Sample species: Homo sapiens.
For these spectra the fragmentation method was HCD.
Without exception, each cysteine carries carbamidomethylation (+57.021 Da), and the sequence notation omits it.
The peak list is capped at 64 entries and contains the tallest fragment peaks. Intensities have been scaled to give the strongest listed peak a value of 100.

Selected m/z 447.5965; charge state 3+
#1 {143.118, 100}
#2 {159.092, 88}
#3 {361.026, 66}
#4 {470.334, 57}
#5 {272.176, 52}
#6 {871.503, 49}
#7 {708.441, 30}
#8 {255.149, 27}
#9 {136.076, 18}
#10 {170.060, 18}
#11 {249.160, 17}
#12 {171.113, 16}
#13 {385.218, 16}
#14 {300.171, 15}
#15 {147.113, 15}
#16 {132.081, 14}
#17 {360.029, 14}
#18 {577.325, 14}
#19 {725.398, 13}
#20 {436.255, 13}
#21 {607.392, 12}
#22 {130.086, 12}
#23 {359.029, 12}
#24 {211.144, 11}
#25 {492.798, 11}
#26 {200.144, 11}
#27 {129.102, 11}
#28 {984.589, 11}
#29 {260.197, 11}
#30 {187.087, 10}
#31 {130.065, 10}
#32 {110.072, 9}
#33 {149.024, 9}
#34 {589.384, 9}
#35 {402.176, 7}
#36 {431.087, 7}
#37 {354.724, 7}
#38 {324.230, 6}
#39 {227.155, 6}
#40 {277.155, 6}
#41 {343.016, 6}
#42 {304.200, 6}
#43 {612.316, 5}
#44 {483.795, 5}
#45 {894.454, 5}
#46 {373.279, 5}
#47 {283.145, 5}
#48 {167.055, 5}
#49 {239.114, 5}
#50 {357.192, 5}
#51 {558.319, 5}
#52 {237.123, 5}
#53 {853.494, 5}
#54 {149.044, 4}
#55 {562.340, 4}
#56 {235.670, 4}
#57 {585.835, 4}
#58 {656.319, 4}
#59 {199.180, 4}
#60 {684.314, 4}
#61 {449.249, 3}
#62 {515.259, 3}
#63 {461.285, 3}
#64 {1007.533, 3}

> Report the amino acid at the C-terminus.
That is lysine (K).

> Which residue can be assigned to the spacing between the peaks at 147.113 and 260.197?
Subtraction gives 113.084, which matches the residue mass of leucine or isoleucine (L/I) (113.084).

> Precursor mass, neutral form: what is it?
1339.768 Da, from (m/z − 1.00728) × 3.

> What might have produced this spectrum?
GLWLYTHPLIK, probability 99%

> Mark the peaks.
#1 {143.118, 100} a(2)
#2 {159.092, 88} immonium W
#3 {361.026, 66} unassigned
#4 {470.334, 57} y(4)
#5 {272.176, 52} internal LW-CO
#6 {871.503, 49} y(7)
#7 {708.441, 30} y(6)
#8 {255.149, 27} unassigned
#9 {136.076, 18} immonium Y
#10 {170.060, 18} unassigned
#11 {249.160, 17} internal LY-CO
#12 {171.113, 16} b(2)
#13 {385.218, 16} unassigned
#14 {300.171, 15} internal LW
#15 {147.113, 15} y(1)
#16 {132.081, 14} unassigned
#17 {360.029, 14} unassigned
#18 {577.325, 14} y(9)-NH3++
#19 {725.398, 13} unassigned
#20 {436.255, 13} y(7)++
#21 {607.392, 12} y(5)
#22 {130.086, 12} y(1)-NH3
#23 {359.029, 12} unassigned
#24 {211.144, 11} internal PL
#25 {492.798, 11} y(8)++
#26 {200.144, 11} unassigned
#27 {129.102, 11} y(1)-H2O
#28 {984.589, 11} y(8)
#29 {260.197, 11} y(2)
#30 {187.087, 10} unassigned
#31 {130.065, 10} unassigned
#32 {110.072, 9} immonium H
#33 {149.024, 9} unassigned
#34 {589.384, 9} unassigned
#35 {402.176, 7} internal YTH
#36 {431.087, 7} unassigned
#37 {354.724, 7} y(6)++
#38 {324.230, 6} internal PLI
#39 {227.155, 6} y(4)-NH3++
#40 {277.155, 6} internal LY
#41 {343.016, 6} unassigned
#42 {304.200, 6} y(5)++
#43 {612.316, 5} unassigned
#44 {483.795, 5} y(8)-H2O++
#45 {894.454, 5} unassigned
#46 {373.279, 5} y(3)
#47 {283.145, 5} unassigned
#48 {167.055, 5} unassigned
#49 {239.114, 5} internal TH
#50 {357.192, 5} b(3)
#51 {558.319, 5} unassigned
#52 {237.123, 5} unassigned
#53 {853.494, 5} y(7)-H2O
#54 {149.044, 4} unassigned
#55 {562.340, 4} unassigned
#56 {235.670, 4} y(4)++
#57 {585.835, 4} y(9)++
#58 {656.319, 4} unassigned
#59 {199.180, 4} unassigned
#60 {684.314, 4} unassigned
#61 {449.249, 3} internal THPL
#62 {515.259, 3} internal LYTH
#63 {461.285, 3} internal HPLI
#64 {1007.533, 3} unassigned

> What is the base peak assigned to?
m/z 143.118 is assigned as a(2), that is, the first 2 residues (GL), charge 1+, minus CO.